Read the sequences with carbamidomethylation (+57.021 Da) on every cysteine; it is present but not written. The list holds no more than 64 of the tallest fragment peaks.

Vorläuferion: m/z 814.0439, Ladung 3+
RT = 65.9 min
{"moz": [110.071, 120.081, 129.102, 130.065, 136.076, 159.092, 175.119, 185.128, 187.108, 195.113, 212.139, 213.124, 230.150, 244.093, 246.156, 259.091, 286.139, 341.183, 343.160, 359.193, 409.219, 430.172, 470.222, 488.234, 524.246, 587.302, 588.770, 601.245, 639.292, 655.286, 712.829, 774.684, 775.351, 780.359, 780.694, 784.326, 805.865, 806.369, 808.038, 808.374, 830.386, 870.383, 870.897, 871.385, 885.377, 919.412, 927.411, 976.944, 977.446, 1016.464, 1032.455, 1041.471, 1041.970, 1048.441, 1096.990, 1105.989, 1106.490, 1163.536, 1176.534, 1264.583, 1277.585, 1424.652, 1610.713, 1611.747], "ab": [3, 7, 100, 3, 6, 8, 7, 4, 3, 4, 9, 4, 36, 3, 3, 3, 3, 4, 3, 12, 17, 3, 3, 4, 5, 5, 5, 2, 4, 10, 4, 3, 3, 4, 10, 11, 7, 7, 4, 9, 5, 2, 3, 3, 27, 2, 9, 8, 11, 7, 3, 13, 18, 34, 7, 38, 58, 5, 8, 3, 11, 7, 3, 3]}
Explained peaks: 120.081 F immonium; 136.076 Y immonium; 159.092 W immonium; 175.119 y1+; 212.139 b2-H2O+; 213.124 b2-NH3+; 230.150 b2+; 244.093 NE internal; 246.156 y2+; 259.091 EE internal; 341.183 b3-H2O+; 343.160 EVN internal; 359.193 b3+; 409.219 y3+; 430.172 NEW internal; 470.222 b4-H2O+; 488.234 b4+; 524.246 y4+; 587.302 b5+; 588.770 y9++; 639.292 y10++; 655.286 y5+; 712.829 y11++; 780.359 y18+++; 780.694 y18+++ isotope; 784.326 y6+; 805.865 y12++; 806.369 y12++ isotope; 808.038 precursor-H2O+++; 808.374 precursor-NH3+++; 830.386 b7+; 870.383 y13++; 885.377 y7+; 927.411 y14++; 976.944 y15++; 977.446 y15++ isotope; 1016.464 b8+; 1032.455 y16-H2O++; 1041.471 y16++; 1041.970 y16++ isotope; 1048.441 y8+; 1096.990 y17-H2O++; 1105.989 y17++; 1106.490 y17++ isotope; 1163.536 b9+; 1176.534 y9+; 1264.583 b10+; 1277.585 y10+; 1424.652 y11+; 1610.713 y12+
Best candidate: TKEEVNEWFTKYTEMDYAR
ID confidence: secure, 99%
Not ruled out: none found
Formula: C109H158N26O36S; Error: +1.9 ppm; Backbone bonds with an ion: 18 of 18; From protein: mRNA turnover protein 4 homolog (MRTO4, Q9UKD2); Organism: Homo sapiens; Measured neutral mass: 2439.110 Da

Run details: The biological source of the sample is Homo sapiens. Recorded for this sample: extract: whole proteome; method: triplex SILAC (light/medium/heavy), basic reversed-phase fractionation, Q Exactive; silac mix: light DMSO, medium lenalidomide 1 uM, heavy lenalidomide 10 uM; fraction: 08. Enzymatic digestion was performed using trypsin. Method used for fragmentation: HCD.